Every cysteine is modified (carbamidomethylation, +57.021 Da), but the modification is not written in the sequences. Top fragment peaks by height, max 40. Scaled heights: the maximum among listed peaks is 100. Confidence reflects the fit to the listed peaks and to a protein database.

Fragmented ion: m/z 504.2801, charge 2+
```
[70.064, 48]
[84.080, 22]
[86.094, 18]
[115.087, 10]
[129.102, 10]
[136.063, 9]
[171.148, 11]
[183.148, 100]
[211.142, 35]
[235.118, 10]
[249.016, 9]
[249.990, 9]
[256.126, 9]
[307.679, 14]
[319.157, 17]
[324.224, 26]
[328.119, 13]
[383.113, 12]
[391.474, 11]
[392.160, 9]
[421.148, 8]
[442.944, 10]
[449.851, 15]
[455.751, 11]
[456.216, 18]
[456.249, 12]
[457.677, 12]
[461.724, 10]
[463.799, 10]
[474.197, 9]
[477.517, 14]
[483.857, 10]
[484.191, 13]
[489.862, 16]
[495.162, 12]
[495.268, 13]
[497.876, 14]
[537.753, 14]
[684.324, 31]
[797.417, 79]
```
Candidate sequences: {"PIIVEHGDK": "secure, 98%"}
Modified residues: none | Formula: C45H74N12O14 | Calculated monoisotopic mass: 1006.5447 Da | Precursor error: +0.9 ppm | From protein: Membrane protein (aniA, I3R6M2) | Protein positions: 267-275 | Species: Haloferax mediterranei | Observed mass: 1006.546 Da | Termini: one end was not made by the enzyme
Marked peaks: 70.06 is imm P, 84.08 is imm K-NH3, 86.09 is imm L/I, 129.10 is y1-H2O, 183.15 is a2, 211.14 is b2, 319.16 is y3, 324.22 is b3, 455.75 is y8^2, 456.22 is y4, 456.25 is y8^2 iso1, 495.27 is parent-H2O^2, 684.32 is y6, 797.42 is y7

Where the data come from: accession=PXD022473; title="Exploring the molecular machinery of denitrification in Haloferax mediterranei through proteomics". Taxon: Haloferax mediterranei ATCC 33500. Sample details: strain: R-4 (ATCC 33500); material: membrane fraction (detergent micelles); genotype: wild type; treatment: anaerobic with 50 mM nitrate (denitrifying); time: 6 days anaerobic incubation; medium: 20% salt water with 0.5% yeast extract; extract: Triton X-100 solubilised membrane proteins; method: reversed-phase peptide LC, positive ESI QTOF, Auto MS/MS. Proteins were proteolysed with trypsin. Fragment ions were generated by CID.